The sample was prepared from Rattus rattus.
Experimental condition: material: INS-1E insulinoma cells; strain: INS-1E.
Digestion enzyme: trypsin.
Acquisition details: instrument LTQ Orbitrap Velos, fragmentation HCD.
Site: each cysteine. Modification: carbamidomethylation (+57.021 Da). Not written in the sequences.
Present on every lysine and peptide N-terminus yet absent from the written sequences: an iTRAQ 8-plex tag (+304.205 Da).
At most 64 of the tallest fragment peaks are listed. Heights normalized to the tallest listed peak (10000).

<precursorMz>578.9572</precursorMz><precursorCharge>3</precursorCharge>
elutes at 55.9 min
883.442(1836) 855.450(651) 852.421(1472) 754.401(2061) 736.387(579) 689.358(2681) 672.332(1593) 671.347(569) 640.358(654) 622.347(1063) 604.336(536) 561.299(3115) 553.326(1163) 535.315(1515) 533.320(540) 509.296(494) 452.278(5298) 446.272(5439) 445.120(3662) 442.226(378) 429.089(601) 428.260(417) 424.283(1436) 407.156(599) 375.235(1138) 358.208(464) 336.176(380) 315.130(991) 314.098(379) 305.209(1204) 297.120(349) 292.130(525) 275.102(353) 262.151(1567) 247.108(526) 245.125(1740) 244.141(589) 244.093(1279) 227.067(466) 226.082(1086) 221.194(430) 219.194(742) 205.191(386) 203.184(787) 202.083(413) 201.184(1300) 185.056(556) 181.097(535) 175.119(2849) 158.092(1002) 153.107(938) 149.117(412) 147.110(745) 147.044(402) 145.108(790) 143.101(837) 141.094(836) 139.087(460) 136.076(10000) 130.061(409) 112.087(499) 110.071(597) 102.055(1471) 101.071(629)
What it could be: {"FTSNEYQDALSR": "confident, 99%"}
Modified residues: only the fixed ones; Mass error: -1.7 ppm; Share of listed intensity explained: 76%; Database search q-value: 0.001; Protein: N-acetylgalactosamine-6-sulfatase (Galns, Q32KJ6); Observed mass: 1733.850 Da; Residues whose order the peaks leave open: none
Fragment assignments:
| m/z | ion |
|---|---|
| 101.071 | imm. Q |
| 102.055 | imm. E |
| 112.087 | imm. R-NH3 |
| 136.076 | imm. Y |
| 158.092 | y1-NH3 |
| 175.119 | y1 |
| 202.083 | internal-SN |
| 226.082 | internal-NE-H2O |
| 244.093 | internal-NE |
| 244.141 | y2-H2O |
| 245.125 | y2-NH3 |
| 262.151 | y2 |
| 292.130 | internal-YQ |
| 305.209 | tag ion |
| 315.130 | internal-QDA |
| 336.176 | y6-H2O^2 |
| 358.208 | y3-NH3 |
| 375.235 | y3 |
| 407.156 | internal-NEY |
| 424.283 | a1 |
| 428.260 | y4-H2O |
| 446.272 | y4 |
| 452.278 | b1 |
| 535.315 | b2-H2O |
| 553.326 | b2 |
| 561.299 | y5 |
| 622.347 | b3-H2O |
| 640.358 | b3 |
| 671.347 | y6-H2O |
| 672.332 | y6-NH3 |
| 689.358 | y6 |
| 736.387 | b4-H2O |
| 754.401 | b4 |
| 852.421 | y7 |
| 855.450 | a5 |
| 883.442 | b5 |